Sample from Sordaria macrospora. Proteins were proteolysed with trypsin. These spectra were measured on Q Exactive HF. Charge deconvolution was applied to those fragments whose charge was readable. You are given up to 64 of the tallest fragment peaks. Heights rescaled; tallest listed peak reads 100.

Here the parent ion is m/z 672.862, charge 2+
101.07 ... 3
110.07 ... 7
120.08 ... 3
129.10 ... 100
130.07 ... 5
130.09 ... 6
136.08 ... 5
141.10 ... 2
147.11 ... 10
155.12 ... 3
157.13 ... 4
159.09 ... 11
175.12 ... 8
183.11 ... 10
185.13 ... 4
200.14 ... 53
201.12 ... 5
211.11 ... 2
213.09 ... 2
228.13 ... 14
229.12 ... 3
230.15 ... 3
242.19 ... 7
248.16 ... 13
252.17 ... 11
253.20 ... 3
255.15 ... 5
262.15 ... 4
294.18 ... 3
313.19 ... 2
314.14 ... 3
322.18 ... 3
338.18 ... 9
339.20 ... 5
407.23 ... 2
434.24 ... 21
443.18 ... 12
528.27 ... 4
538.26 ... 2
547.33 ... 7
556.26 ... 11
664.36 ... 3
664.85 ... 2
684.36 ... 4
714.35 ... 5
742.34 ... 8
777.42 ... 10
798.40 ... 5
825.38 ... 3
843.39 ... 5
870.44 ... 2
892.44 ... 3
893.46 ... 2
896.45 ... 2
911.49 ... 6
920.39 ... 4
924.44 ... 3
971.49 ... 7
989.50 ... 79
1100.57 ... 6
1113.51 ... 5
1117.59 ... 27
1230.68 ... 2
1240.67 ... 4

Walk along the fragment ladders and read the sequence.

The 2+ precursor ion, m/z 672.862, has neutral mass 1343.709 Da.

The y series goes from the C-terminus, and its starting value is water plus a proton (19.018):
y1 147.11: +128.09 = K
y2 248.16: +101.05 = T
y3 434.24: +186.08 = W
y4 547.33: +113.09 = L/I
y6 777.42: +230.09 = maybe E + T, or M + V; order not shown
y7 892.44: +115.02 = D
y8 989.50: +97.06 = P
y9 1117.59: +128.09 = K
y10 1230.68: +113.09 = L/I
From the final y ion to the whole peptide (MH+): 114.04 = N

The b-ion series, read from the N-terminus, with a start of 1.007 (one proton):
b2 228.13: +227.12 = maybe A + R, or L/I + N, or Q + V; order not shown
b? 798.40: +570.27 = residues not identified by this step
b? 911.49: +113.09 = L/I
Interval from the last b ion to the full peptide (MH+ less H2O): 415.22 = residues not identified by this step

Result: NLKPD[230.09]LWTK, incomplete where a mass is shown. Mass does not tell L from I, so L stands for either.

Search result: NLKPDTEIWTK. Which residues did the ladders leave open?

- TE: calculated 230.090, observed 230.09
Its calculated mass is 1343.709 Da, and the precursor gives 1343.709.

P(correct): 99%
Interpreted peaks: 147.11 y1 | 248.16 y2 | 434.24 y3 | 547.33 y4 | 777.42 y6 | 892.44 y7 | 989.50 y8 | 1117.59 y9 | 1230.68 y10 | 228.13 b2 | 798.40 b7 | 911.49 b8 | 129.10 y1-H2O | 130.09 y1-NH3 | 230.15 y2-H2O | 971.49 y8-H2O | 1100.57 y9-NH3 | 211.11 b2-NH3 | 339.20 b3-NH3 | 200.14 a2 | 213.09 PD internal | 242.19 LK internal | 314.14 PDT internal | 443.18 PDTE internal | 556.26 PDTEI internal | 742.34 PDTEIW internal | 159.09 W immonium